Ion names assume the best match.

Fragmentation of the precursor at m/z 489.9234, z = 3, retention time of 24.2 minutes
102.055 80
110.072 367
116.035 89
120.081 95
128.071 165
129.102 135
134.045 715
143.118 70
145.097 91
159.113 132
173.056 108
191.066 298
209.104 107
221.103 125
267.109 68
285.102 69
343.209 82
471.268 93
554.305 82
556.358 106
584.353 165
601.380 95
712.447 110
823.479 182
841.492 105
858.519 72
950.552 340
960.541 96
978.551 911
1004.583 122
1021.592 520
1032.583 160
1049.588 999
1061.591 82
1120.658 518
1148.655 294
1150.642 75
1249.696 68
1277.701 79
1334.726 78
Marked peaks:
  134.045 y1
  191.066 y2
  343.209 b3
  471.268 b4
  584.353 b5
  712.447 b6
  841.492 b7
  978.551 b8
  1049.588 b9
  1148.655 b10
  1277.701 b11
  1334.726 b12
  116.035 y1-H2O
  173.056 y2-H2O
  823.479 b7-H2O
  960.541 b8-H2O
  159.113 a2
  556.358 a5
  950.552 a8
  1021.592 a9
  1120.658 a10
  1249.696 a11
  209.104 int HA
  267.109 int EH
  102.055 immonium E
  110.072 immonium H
First choice: SVRQLKEHAVEGD [0.99]
Elemental formula: C61H102N20O22 | Precursor error: +0.4 ppm | Explained intensity: 82% | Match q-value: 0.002 | Protein: Alpha-2-HS-glycoprotein (AHSG, P02765) | Residues: 101-113 | Organism: Homo sapiens | Order not fixed by the main ion series: S1-R3

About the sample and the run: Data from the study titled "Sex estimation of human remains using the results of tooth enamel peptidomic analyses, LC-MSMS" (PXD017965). Species: Homo sapiens. The sample: material: tooth enamel (archaeological remains). The peptides were not produced by a protease digestion step. Spectra from Q Exactive.